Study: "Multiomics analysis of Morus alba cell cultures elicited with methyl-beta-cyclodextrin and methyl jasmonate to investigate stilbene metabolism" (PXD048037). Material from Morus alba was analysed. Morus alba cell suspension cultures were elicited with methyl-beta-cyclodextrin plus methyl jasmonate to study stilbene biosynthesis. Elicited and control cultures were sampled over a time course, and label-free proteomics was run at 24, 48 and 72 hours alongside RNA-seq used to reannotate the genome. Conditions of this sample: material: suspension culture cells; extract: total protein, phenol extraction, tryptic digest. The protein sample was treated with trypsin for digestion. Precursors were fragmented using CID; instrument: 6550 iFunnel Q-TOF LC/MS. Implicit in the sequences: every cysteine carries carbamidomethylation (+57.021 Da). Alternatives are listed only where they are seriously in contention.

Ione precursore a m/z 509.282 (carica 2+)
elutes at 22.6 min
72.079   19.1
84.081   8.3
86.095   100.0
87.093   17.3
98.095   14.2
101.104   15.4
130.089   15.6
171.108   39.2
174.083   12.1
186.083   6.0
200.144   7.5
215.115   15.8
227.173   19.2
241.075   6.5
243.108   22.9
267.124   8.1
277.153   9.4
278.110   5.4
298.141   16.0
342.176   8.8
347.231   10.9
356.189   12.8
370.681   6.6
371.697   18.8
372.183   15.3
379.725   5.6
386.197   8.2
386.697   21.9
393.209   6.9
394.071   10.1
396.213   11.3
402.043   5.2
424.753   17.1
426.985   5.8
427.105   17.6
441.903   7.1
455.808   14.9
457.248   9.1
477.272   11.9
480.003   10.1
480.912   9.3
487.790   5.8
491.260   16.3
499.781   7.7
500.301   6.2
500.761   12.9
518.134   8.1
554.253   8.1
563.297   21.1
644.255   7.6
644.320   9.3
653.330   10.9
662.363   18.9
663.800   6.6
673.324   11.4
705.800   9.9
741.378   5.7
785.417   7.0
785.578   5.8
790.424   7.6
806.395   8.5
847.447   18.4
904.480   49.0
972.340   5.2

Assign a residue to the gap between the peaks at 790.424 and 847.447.
The gap comes to 57.023. The residue that fits is glycine (G), residue mass 57.021.

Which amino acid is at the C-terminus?
The residue is lysine (K).

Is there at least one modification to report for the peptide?
No.

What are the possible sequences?
IGGQVSEVTK 99%

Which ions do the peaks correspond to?
72.079 imm. V, 84.081 imm. K-NH3, 86.095 imm. L/I, 171.108 b2, 243.108 GGQ internal, 342.176 GGQV internal, 347.231 y3, 356.189 b4, 372.183 GQVS internal, 500.761 prec-NH3++, 563.297 y5, 653.330 b7-H2O, 662.363 y6, 790.424 y7, 847.447 y8, 904.480 y9